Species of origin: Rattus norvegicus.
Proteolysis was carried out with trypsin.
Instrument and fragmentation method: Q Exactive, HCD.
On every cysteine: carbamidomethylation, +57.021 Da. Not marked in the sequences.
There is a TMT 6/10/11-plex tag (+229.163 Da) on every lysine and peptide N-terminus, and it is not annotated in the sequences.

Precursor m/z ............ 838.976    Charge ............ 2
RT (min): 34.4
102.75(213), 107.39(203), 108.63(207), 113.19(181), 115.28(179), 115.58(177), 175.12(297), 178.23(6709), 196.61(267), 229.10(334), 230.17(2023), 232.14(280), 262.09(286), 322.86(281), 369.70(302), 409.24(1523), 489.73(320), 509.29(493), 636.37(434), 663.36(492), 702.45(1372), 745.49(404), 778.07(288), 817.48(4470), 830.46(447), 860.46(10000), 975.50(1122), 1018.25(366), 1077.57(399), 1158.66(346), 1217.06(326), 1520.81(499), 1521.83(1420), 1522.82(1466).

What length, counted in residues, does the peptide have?
Peptide length = 11 residues.

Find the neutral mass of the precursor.
Applying (m/z − 1.00728) × 2 yields 1675.937 Da.

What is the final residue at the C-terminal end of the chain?
R, arginine.

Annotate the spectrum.
y1 at 175.12, y2 at 232.14, y8 at 860.46, y9 at 975.50, b2 at 702.45, b3 at 817.48, b6 at 1158.66, b7^2 at 636.37, precursor-NH3^2 at 830.46, internal-PM at 229.10, cleaved tag at 230.17

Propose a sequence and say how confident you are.
KDDPMLLSSGR
Estimated confidence: very strong

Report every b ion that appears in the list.
b2, b3, b6 and b7.

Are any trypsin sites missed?
1, namely after K1.

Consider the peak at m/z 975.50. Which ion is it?
At m/z 975.50: y9, corresponding to the last 9 residues (DPMLLSSGR), charge 1+.